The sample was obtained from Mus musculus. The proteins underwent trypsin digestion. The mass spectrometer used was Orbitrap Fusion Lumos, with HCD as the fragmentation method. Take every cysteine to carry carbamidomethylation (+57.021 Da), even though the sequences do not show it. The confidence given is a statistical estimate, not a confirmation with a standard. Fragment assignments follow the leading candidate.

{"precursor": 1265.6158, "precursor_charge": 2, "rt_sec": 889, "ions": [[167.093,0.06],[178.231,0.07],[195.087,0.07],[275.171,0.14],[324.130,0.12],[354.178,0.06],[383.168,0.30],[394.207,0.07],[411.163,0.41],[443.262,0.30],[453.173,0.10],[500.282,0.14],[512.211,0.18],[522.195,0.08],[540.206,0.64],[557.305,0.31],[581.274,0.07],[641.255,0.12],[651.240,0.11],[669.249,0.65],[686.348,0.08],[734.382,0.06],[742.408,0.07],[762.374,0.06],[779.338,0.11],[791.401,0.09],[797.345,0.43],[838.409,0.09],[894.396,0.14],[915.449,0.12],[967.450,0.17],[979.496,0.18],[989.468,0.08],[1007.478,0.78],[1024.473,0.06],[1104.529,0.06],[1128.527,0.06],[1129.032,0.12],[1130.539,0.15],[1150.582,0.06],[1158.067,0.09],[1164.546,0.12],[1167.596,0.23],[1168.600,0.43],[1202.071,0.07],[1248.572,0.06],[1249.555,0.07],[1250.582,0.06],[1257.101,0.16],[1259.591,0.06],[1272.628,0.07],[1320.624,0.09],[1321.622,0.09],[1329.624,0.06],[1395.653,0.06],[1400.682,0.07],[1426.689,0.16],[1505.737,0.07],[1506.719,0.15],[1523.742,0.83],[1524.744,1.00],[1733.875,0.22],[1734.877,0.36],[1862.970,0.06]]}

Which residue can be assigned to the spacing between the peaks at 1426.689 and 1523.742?
The two peaks differ by 97.053; this matches proline (P), residue mass 97.053.

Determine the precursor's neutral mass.
It comes to 2529.217 Da, via (m/z − 1.00728) × 2.

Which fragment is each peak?
275.171,y3 +AGK
443.262,y5 +PA
500.282,y6 +G
557.305,y7 +G
686.348,y8 +E
915.449,y10 +TQ
1130.539,y12 +SQ
1329.624,y14 +AQ
1426.689,y15 +P
1523.742,y16 +P
762.374,y16(2+)
1733.875,y18 +PL
411.163,b4
540.206,b5 +E
669.249,b6 +E
797.345,b7 +K
894.396,b8 +P
1007.478,b9 +L
1104.529,b10 +P
1272.628,b12 +PA
1400.682,b13 +Q
1128.527,b22(2+)
1505.737,y16-18
1506.719,y16-17
522.195,b5-18
651.240,b6-18
779.338,b7-18
989.468,b9-18
383.168,a4
512.211,a5
641.255,a6
1257.101,parent-17(2+)
167.093,int GH-28
195.087,int GH
324.130,int EGH
394.207,int PPAQ
453.173,int EGHE
1129.032,b22(2+) M+1
1524.744,y16 M+1
1734.877,y18 M+1

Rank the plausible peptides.
SEGHEEKPLPPAQSQTQEGGPAAGK
Certainty: 99%